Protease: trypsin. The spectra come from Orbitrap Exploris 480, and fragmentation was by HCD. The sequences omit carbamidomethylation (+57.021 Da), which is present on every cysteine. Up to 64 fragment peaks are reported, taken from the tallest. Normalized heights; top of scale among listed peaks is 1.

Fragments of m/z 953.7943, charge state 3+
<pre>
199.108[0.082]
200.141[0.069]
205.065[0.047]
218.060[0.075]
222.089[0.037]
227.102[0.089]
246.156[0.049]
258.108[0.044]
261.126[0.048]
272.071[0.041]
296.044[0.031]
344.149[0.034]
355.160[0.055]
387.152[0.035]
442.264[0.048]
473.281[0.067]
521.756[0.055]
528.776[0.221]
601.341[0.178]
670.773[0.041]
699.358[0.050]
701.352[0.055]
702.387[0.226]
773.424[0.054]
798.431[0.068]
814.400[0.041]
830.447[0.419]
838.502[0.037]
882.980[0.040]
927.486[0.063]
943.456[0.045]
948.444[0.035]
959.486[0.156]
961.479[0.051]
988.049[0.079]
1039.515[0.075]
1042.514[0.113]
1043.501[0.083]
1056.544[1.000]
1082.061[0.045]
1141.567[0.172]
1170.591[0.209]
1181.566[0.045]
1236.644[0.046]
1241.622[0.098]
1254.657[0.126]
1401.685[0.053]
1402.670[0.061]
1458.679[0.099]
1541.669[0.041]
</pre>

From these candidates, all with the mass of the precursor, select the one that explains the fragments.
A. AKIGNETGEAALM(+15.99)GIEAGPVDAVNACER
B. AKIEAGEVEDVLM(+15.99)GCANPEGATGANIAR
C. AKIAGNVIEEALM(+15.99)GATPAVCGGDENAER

B, sequence AKIEAGEVEDVLM(+15.99)GCANPEGATGANIAR. b and y ions that find a matching peak: 3 for A, 23 for B and 1 for C.

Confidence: 0.99
Matched peaks: y2 = 246.156 | y4 = 473.281 | y6 = 601.341 | y7 = 702.387 | y8 = 773.424 | y9 = 830.447 | y10 = 959.486 | y11 = 1056.544 | y11^2+ = 528.776 | y12 = 1170.591 | y13 = 1241.622 | y15 = 1458.679 | b2 = 200.141 | b4 = 442.264 | b7 = 699.358 | b8 = 798.431 | b9 = 927.486 | b10 = 1042.514 | b10^2+ = 521.756 | b11 = 1141.567 | b12 = 1254.657 | b13 = 1401.685 | b13^2+ = 701.352 | y11-NH3 = 1039.515 | b12-H2O = 1236.644 | int(PE-CO) = 199.108 | int(M(+15.99)G) = 205.065 | int(GC) = 218.060 | int(PE) = 227.102 | int(EAG) = 258.108 | int(LM(+15.99)) = 261.126 | int(PEGA) = 355.160 | int(EAGE) = 387.152